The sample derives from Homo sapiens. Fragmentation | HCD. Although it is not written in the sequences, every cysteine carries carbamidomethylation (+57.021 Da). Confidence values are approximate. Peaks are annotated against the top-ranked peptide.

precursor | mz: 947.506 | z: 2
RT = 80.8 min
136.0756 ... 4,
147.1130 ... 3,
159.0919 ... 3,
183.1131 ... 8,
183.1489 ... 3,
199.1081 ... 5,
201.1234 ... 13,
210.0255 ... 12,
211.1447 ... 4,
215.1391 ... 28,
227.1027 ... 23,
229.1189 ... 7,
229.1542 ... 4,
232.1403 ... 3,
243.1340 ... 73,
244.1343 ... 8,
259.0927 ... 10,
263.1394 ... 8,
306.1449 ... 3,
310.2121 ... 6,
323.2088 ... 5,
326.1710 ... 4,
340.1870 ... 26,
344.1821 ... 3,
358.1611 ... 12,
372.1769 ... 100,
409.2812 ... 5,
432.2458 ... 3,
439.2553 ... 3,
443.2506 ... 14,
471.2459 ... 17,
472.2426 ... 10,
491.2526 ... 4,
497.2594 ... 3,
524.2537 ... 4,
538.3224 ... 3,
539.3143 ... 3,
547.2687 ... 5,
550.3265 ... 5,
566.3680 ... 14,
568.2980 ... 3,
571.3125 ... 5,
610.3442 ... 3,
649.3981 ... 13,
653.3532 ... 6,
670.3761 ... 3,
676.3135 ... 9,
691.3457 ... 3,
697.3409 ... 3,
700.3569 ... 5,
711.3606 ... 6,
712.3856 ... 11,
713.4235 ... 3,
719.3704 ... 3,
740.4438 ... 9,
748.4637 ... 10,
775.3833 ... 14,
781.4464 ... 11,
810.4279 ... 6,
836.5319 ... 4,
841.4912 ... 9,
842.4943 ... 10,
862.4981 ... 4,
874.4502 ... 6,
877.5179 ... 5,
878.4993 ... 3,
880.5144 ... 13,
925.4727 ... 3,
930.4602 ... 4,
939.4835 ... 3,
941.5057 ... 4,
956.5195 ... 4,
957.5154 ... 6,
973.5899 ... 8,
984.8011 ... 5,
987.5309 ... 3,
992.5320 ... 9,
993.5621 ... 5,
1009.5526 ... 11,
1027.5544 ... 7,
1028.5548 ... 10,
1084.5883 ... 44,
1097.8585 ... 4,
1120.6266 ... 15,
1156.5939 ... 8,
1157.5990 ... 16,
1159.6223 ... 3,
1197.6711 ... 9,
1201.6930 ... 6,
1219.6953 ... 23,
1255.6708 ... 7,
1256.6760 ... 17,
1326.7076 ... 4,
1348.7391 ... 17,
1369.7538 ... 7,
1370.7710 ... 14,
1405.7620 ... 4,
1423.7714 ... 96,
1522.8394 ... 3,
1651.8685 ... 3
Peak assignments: int(LP-28) at 183.1489, int(PE-28) at 199.1081, int(EV-28) at 201.1234, int(LP) at 211.1447, a2 at 215.1391, int(PE) at 227.1027, int(EV) at 229.1189, b2 at 243.1340, int(EE) at 259.0927, int(PLV) at 310.2121, int(EVP) at 326.1710, int(PEL) at 340.1870, a3 at 344.1821, int(EEV) at 358.1611, b3 at 372.1769, int(PLVV) at 409.2812, y4 at 432.2458, int(VPEL) at 439.2553, a4 at 443.2506, b4 at 471.2459, int(VEDK) at 472.2426, int(PLVVE) at 538.3224, y5 at 547.2687, int(PELPL) at 550.3265, b5 at 568.2980, int(PLVVED) at 653.3532, y6 at 676.3135, b6 at 697.3409, y13(2+) at 712.3856, y7 at 775.3833, b7 at 810.4279, y8 at 874.4502, y9 at 987.5309, y10 at 1084.5883, y11 at 1197.6711, y12 at 1326.7076, y13-18 at 1405.7620, y13 at 1423.7714, y14 at 1522.8394, y15 at 1651.8685
Proposed peptides:
#1 IEEVPELPLVVEDKVEG (prob. 99%)
Modifications: none
Calculated monoisotopic mass: 1892.9983 Da
Cleavages seen: 12 of 16
Observed mass: 1892.997 Da
Residues whose order the peaks leave open: I1-E2, K14-G17